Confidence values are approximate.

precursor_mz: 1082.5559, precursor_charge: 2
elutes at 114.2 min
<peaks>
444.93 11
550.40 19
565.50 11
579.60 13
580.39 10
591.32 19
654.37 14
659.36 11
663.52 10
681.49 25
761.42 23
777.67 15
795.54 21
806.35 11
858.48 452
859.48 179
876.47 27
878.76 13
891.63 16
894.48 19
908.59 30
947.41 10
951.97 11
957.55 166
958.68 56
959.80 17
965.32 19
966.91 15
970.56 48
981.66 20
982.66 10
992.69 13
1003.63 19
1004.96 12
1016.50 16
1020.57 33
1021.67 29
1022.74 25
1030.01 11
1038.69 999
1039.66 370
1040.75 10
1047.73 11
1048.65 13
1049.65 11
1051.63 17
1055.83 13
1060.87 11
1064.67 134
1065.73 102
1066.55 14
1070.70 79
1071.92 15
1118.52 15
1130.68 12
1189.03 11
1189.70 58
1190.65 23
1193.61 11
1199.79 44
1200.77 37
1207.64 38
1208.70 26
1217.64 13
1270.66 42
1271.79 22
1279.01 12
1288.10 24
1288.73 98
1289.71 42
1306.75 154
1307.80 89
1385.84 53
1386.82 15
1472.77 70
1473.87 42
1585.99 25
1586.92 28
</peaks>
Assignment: ASYSAVISDAELVPVAESVEK
ID confidence: 99%
Lower-ranked matches: -
Molecular formula: C95H154N22O35; Calculated mass: 2163.0947 Da; Error: +1.2 ppm; Intensity explained: 40%; Cleavages seen: 7 of 20; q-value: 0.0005; Source protein: Uncharacterized peptidase YqhT (yqhT, P54518); Organism: Bacillus subtilis; Cleavage: one end was not made by the enzyme
Assigned peaks: 858.48 (y8), 859.48 (y8 iso1), 957.55 (y9), 1306.75 (b13), 1288.73 (b13-H2O), 1307.80 (b13 iso1), 1070.70 (y10), 1472.77 (y14), 1189.70 (b12-H2O), 958.68 (y9 iso1), 1199.79 (y11), 1270.66 (y12), 1473.87 (y14 iso1), 1207.64 (b12), 1200.77 (y11 iso1), 1586.92 (y15 iso1), 876.47 (b9-H2O), 1208.70 (b12 iso1), 1585.99 (y15), 1271.79 (y12 iso1)

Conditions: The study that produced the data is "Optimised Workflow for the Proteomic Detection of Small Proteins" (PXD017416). The analysed material came from Bacillus subtilis subsp. subtilis str. 168. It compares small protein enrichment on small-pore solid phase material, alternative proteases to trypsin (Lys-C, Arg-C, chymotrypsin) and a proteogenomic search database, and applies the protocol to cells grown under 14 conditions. Sample details: strain: 168 trp+; material: cells; extract: trypsin digest; method: LTQ Orbitrap Elite, CID. The proteins were cleaved with trypsin. The method of fragmentation was CID. Fragment masses are of low resolution, good to about 0.5 m/z.